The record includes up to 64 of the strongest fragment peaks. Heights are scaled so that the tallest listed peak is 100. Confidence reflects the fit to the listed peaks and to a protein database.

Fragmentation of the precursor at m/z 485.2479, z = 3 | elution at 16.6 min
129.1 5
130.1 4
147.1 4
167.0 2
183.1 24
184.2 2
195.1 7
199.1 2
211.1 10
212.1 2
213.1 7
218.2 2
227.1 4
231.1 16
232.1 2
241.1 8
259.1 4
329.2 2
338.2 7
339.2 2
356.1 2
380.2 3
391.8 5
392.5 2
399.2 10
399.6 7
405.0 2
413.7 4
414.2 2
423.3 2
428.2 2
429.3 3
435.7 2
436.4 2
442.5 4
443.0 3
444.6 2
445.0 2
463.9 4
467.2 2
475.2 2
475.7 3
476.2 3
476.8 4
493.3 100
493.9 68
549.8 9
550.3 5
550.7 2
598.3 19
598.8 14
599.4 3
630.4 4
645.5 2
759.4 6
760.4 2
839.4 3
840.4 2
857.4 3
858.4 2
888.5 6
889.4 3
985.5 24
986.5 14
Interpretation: EEPLPEEQRQAK
Estimated confidence: almost certain
Close rivals: none
Calculated monoisotopic mass: 1452.7209 Da; Precursor mass error: +0.7 ppm; Bond coverage: 9 of 11; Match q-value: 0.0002; Source protein: Band 4.1-like protein 2 (EPB41L2, O43491); Location: 115-126; Observed mass: 1452.722 Da; Residues the ladder does not order: R9-Q10
Assigned peaks:
m/z 129.1: y1-H2O
m/z 147.1: y1
m/z 218.2: y2
m/z 231.1: a2
m/z 241.1: b2-H2O
m/z 259.1: b2
m/z 338.2: b3-H2O
m/z 356.1: b3
m/z 380.2: y6²⁺
m/z 399.2: y10³⁺
m/z 476.8: b8²⁺
m/z 493.3: y8²⁺
m/z 549.8: y9²⁺
m/z 598.3: y10²⁺
m/z 630.4: y5
m/z 759.4: y6
m/z 760.4: y6 M+1
m/z 888.5: y7
m/z 889.4: y7 M+1
m/z 985.5: y8
m/z 986.5: y8 M+1

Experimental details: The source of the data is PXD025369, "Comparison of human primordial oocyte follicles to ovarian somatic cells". The analysed material came from Homo sapiens. The sample: clinical group: ovarian surgery patients. The protein sample was treated with trypsin for digestion. Spectra from Orbitrap Eclipse, fragmentation method HCD. Fragment masses are of low resolution, good to about 0.5 m/z.